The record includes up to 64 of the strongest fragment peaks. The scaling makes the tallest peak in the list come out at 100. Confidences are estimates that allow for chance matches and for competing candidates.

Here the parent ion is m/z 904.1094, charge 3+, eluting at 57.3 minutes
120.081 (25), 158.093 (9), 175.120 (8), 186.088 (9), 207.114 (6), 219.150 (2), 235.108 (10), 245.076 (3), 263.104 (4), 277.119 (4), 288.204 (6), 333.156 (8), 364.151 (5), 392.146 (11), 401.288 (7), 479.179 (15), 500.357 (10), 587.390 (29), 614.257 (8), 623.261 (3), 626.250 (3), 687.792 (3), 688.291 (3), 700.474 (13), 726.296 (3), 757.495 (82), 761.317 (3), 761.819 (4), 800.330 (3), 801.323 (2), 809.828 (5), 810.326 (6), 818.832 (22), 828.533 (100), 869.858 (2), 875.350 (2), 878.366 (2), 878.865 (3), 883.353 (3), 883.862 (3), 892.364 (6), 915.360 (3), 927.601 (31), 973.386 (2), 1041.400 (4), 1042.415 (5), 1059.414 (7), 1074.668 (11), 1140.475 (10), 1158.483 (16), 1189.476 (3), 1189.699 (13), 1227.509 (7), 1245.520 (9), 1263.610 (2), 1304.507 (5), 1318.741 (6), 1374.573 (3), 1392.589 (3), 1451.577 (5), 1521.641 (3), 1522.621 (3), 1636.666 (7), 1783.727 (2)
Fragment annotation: 175.120: y1 +R; 288.204: y2 +L; 401.288: y3 +I; 500.357: y4 +V; 587.390: y5 +S; 700.474: y6 +L; 757.495: y7 +G; 828.533: y8 +A; 927.601: y9 +V; 1074.668: y10 +F; 1189.699: y11 +D; 1318.741: y12 +E; 186.088: b2 +NA; 333.156: b3 +F; 800.330: b7; 915.360: b8 +D; 1059.414: b10 +GS; 1158.483: b11 +V; 1245.520: b12 +S; 623.261: b12(2+); 1392.589: b13 +F; 1521.641: b14 +E; 761.317: b14(2+); 1636.666: b15 +D; 818.832: b15(2+); 1783.727: b16 +F; 892.364: b16(2+); 1041.400: b10-H2O; 1140.475: b11-H2O; 1227.509: b12-H2O; 614.257: b12-H2O(2+); 1374.573: b13-H2O; 687.792: b13-H2O(2+); 809.828: b15-H2O(2+); 810.326: b15-NH3(2+); 883.353: b16-H2O(2+); 158.093: a2; 207.114: int(SF-CO); 235.108: int(SF); 245.076: int(ED); 263.104: int(FD); 277.119: int(FE); 364.151: int(FDT); 392.146: int(FED); 479.179: int(SFED); 120.081: immonium F; 688.291: b13-H2O(2+) 13C; 761.819: b14(2+) 13C; 883.862: b16-H2O(2+) 13C
Leading candidate: NAFDTNHDGSVSFEDFVAGLSVILR (0.99)
Molecular formula: C120H180N32O40
Precursor error: +1.1 ppm
Explained intensity: 92%
Protein: A-type potassium channel modulatory protein KCNIP2 (KCNIP2, Q9NS61)
Residues: 150-174
Stretches of unproven order: N1-A2, D4-H7, G9-S10

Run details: The sample was taken from Homo sapiens. The fragmentation method was HCD.